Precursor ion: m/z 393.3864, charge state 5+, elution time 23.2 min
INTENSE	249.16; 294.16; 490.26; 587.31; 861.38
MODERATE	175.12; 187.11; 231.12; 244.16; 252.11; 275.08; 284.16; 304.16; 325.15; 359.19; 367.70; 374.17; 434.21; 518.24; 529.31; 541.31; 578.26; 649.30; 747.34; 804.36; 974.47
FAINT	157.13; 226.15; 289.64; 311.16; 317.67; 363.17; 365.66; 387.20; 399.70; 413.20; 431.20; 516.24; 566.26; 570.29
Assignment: YIADKHNM(ox)LGGC(cam)PK(cm)ER
Probability: 0.70
Competing matches: YIADKH(ox)NMLGGC(cam)PK(cm)ER 0.05
The fragments leave the site open.
Observed mass: 1961.896 Da
Annotation (top candidate): 175.12 y1+, 249.16 a2+, 252.11 internal-HN, 275.08 internal-GGC(cam), 284.16 internal-PK(cm), 294.16 y4++, 304.16 y2+, 365.66 y5-NH3++, 374.17 y5++, 413.20 internal-PK(cm)E, 431.20 y7++, 490.26 y3+, 570.29 y4-NH3+, 587.31 y4+, 747.34 y5+, 804.36 y6+, 861.38 y7+, 974.47 y8+

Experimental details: Species sampled: Mus musculus. Sample conditions: material: neutrophils; treatment: fMLP; bait GST-Rac1-G15A; extract: GST-Rac1-G15A pull-down, high-pH reversed-phase fractions. Peptides were generated by digestion with trypsin. Instrument: Orbitrap Fusion Lumos, HCD.